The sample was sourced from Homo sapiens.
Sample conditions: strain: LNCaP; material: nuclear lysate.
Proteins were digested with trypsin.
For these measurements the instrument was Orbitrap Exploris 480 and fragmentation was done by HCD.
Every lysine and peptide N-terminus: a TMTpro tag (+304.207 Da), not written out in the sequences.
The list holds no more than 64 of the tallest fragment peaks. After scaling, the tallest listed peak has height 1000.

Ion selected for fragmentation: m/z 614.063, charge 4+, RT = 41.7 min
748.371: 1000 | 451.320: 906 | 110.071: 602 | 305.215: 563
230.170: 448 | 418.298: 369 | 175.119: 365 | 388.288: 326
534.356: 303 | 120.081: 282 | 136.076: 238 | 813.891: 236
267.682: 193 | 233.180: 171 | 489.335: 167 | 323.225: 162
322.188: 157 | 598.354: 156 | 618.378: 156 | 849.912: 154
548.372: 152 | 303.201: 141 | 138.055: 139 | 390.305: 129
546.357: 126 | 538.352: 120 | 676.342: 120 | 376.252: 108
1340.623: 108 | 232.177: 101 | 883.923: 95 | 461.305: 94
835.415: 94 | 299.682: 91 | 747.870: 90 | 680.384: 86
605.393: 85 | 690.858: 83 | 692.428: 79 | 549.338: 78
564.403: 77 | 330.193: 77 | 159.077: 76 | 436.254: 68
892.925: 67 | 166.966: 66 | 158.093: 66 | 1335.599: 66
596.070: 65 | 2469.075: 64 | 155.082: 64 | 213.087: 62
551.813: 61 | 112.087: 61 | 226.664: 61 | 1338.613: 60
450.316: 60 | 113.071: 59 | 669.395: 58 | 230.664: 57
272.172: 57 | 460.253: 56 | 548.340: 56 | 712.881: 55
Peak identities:
b_10++	748.37
y_1	451.32
intact tag	305.22
b_1	418.30
y_2-CH4SO	534.36
imm(Y)	136.08
b_11++	813.89
y_2-CH4SO++	267.68
b_2	489.34
y_2	598.35
b_3	618.38
a_1	390.31
b_13-H2O++	883.92
y_2++	299.68
y_3-CH4SO	605.39
b_9++	690.86
y_4-CH4SO	692.43
b_13++	892.93
b_7++	551.81
imm(R-NH3)	112.09
y_3	669.40
Ranked matches:
- LAEQAERYDDMASAM[Oxidation]K [very strong, 99%]
Theoretical neutral mass: 2452.2223 Da | Explained intensity: 48% | Order taken from the database: Q4-R7, Y8-D9, A12-S13